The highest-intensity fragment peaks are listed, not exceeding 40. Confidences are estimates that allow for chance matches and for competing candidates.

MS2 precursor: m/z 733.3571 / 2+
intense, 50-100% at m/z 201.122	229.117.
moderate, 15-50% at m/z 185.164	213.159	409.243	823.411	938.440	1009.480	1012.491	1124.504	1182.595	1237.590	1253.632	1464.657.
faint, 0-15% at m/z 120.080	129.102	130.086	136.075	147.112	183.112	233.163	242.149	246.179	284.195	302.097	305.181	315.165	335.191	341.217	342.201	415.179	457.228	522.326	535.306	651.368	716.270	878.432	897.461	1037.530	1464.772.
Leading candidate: DILDADGDEIYVK
Estimated confidence: 99%
Alternative assignments: none found
Chemical formula: C64H100N14O25
Calculated monoisotopic mass: 1464.6984 Da
Mass error: +0.8 ppm
Intensity explained: 64%
Backbone bonds with an ion: 10 of 12
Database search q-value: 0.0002
Neutral mass: 1464.700 Da
Order taken from the database: D1-I2, G7-D8
Peak identities: y1-H2O 129.10, y1-NH3 130.09, imm. Y 136.08, y1 147.11, a2 201.12, b2 229.12, y2 246.18, int(DAD) 302.10, b3 342.20, y3 409.24, int(LDAD) 415.18, b4 457.23, y4 522.33, y5 651.37, y7 823.41, y8 938.44, y9 1009.48, y10 1124.50, y11 1237.59

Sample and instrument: Material from Arabidopsis thaliana was analysed. Co-immunoprecipitation with anti-YFP beads coupled to shotgun proteomics was used to identify proteins bound to the plastid protein MKIP1 in Arabidopsis lines expressing MKIP1-YFP, with untransformed wild-type (Col-0) plants as controls. Three independent experiments with multiple replicate plants were analysed separately. The sample: strain: Col-0; extract: anti-YFP co-immunoprecipitate. Digestion of the proteins employed trypsin. Measured on Q Exactive. These are deconvoluted peaks, so an ion of higher charge, the precursor included, can appear at its 1+ m/z.